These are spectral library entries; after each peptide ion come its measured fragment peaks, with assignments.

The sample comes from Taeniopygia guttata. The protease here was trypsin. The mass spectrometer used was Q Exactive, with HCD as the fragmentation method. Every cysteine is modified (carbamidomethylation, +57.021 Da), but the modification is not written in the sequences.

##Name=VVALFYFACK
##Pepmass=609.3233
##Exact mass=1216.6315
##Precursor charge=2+
# Peak m/z	Relative %	annotation
1118.560	1.2	y9
1019.500	9.6	y8
948.467	3.8	y7
879.411	1.1
835.379	9.2	y6
813.429	1.2
703.350	1.2
688.312	7.4	y5
687.355	2.1
673.354	2.7
565.274	1.1
525.249	7.6	y4
496.278	3.6
478.268	8.7
439.252	2.3
430.276	2.9
421.245	11.5
378.181	6.9	y3
365.181	2.2
340.260	2.4
338.207	3.2
332.196	4.4	int ALF
317.218	1.1
311.139	2.5	int FY
310.212	2.8
307.143	10.9	y2
290.080	1.2
283.142	2.6	int FY-CO
272.160	1.1
270.181	13.4	b3
261.157	1.1
254.149	1.9
246.156	5.5
244.165	4.8
242.150	2.7
237.123	3.2
235.118	1.9
233.164	2.0
229.093	2.2
228.134	2.6
227.176	10.7
226.118	2.2
224.139	2.1
219.113	1.1	int FA
216.098	4.2
215.139	3.4
214.155	2.3
214.119	1.2
213.159	3.5
204.134	4.1
201.123	6.0
200.139	4.2
199.180	10.7
199.144	26.2	b2
197.128	5.1
196.144	2.3
187.144	2.0
187.107	2.2
186.123	3.3
185.165	7.4
185.128	4.5	int AL
183.149	1.2
183.112	2.3
175.119	9.3
173.128	8.7
171.149	38.9	a2
171.114	5.8	int VA
171.077	1.1
169.097	3.0
166.061	1.3
159.092	5.5
159.076	2.5
157.134	4.6	int AL-CO
147.113	14.6	y1
143.118	4.1	int VA-CO
141.102	3.5
141.065	2.0
136.076	14.7	Imm-Y
133.043	3.7	Imm-C(cam)
130.086	7.9	y1-NH3
130.065	4.9
129.102	18.0	y1-H2O
129.066	1.9
128.107	2.5
120.081	29.5	Imm-F
120.071	1.1
116.071	2.1
115.087	3.1
112.112	1.3
110.071	28.1
105.066	1.3
104.053	1.9
102.055	6.2
101.071	7.0
98.060	2.4
88.040	3.2
87.056	2.9
86.097	100.0	Imm-L/I
84.081	17.2	Imm-K-NH3
84.045	9.7
//
Chance of being right: 0.99

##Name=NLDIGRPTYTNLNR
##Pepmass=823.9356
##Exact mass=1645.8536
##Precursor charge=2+
# Peak m/z	Relative %	annotation
1472.744	17.7	b13
1402.696	9.4	y12-NH3
1358.714	5.1	b12
1287.707	6.8
1245.629	8.5	b11
1174.600	29.2	y10-NH3
1131.574	7.1	b10
1130.585	6.1
1125.320	6.2
1030.536	5.1	b9
978.499	87.0	y8
903.449	5.9
815.421	47.8	precursor-NH3²⁺
814.925	7.2	precursor-H2O²⁺
806.915	8.6
801.919	8.8
779.397	9.8
710.363	5.2	y12²⁺
670.361	4.8
669.373	34.7	b6
652.858	100.0	y11²⁺
617.338	6.6	y5
596.316	3.9	y10²⁺
516.293	5.1	y4
468.959	4.0
381.179	4.3
363.183	4.2
343.163	30.9	b3
326.135	5.6	b3-NH3
298.142	5.6
283.142	4.3
272.135	16.9	y2-NH3
271.143	4.8
242.151	4.6
235.108	5.1
234.145	6.2
229.117	7.9	int LD
228.135	54.4	b2
226.119	4.5
216.099	29.1	int TN
214.118	8.6
213.086	6.7
212.105	5.2
207.757	7.4
205.975	5.3
201.124	17.4	int LD-CO
200.139	45.6	a2
198.088	5.1	int TN-H2O
195.113	7.3
188.103	8.2	int TN-CO
185.092	5.4
183.113	9.1
175.119	94.9	y1
171.113	9.1	int IG
171.077	6.6
162.902	4.0
159.076	6.8
158.092	5.1	y1-NH3
152.071	7.0
147.113	24.4
143.082	5.3
136.076	16.0	Imm-Y
130.086	17.4
129.103	36.6
129.066	6.2
128.082	6.0
128.071	3.9
124.257	4.0
120.081	23.3
116.463	3.9
116.071	4.6
115.087	4.7
//
Chance of being right: 0.99

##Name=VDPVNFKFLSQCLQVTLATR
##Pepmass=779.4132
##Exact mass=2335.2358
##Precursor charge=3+
# Peak m/z	Relative %	annotation
1536.819	7.8	y13
1389.751	6.4	y12
1364.749	6.8
1341.652	8.4
1276.665	27.8	y11
1250.661	9.0
1190.631	6.2
1189.647	16.9
1173.574	10.2
1065.587	9.1
1061.575	55.2	y9
1044.551	7.0	y9-NH3
1042.519	8.1
972.497	6.7
946.461	8.5
929.448	8.2
928.461	14.3
905.554	10.6
904.569	13.6
901.548	56.8	y8
873.428	30.0
828.431	6.7
799.401	13.2
788.463	100.0	y7
781.387	13.2
771.438	14.5	y7-NH3
757.500	15.6
745.335	8.3
733.338	10.5
732.371	15.6
715.342	8.7
714.356	9.4
710.364	12.6
672.333	33.1	b6
660.404	85.8	y6
655.312	10.8	b6-NH3
654.326	7.2	b6-H2O
644.412	25.0
597.278	11.5
585.303	13.3
573.263	14.3
568.273	8.1
567.295	14.1
561.335	99.3	y5
545.342	30.8
525.264	9.0	b5
469.228	7.8
460.289	26.3	y4
459.238	8.0
458.241	36.8	int PVNF
446.272	14.3
439.232	7.6
430.242	10.1
426.197	8.0	int DPVN
411.223	10.5	b4
402.177	13.3	int QCL
398.201	7.4
389.181	9.3
383.230	24.9	a4
378.127	6.5
376.127	10.7	int SQC
370.214	12.1
365.217	9.0
361.190	6.5	int VNF
347.204	48.8	y3
344.147	8.1
330.179	16.0	y3-NH3
312.153	28.1	b3
311.171	50.8	int PVN
285.119	9.5
276.167	20.2	y2
274.121	6.8	int CL
262.118	9.1	int NF
261.158	13.4	int FL
259.139	7.7	y2-NH3
257.128	30.6
246.126	12.9	int CL-CO
242.150	17.0	int LQ
234.123	8.7	int NF-CO
233.164	7.7	int FL-CO
229.136	17.3
227.176	17.0
216.098	19.7	int SQ
215.139	12.8	int TL
215.103	22.3	b2
214.118	9.4	int VN
201.123	9.2	int LS
200.139	6.5
199.180	19.3
198.087	8.6	int SQ-H2O
197.128	29.5	int PV
187.108	17.5	a2
186.124	9.9	int VN-CO
185.128	10.1	int LA
183.112	8.3	int LS-H2O
175.119	41.7	y1
173.128	7.9	int LS-CO
171.112	9.8
169.134	44.7	int PV-CO
169.097	28.0
//
Chance of being right: 0.90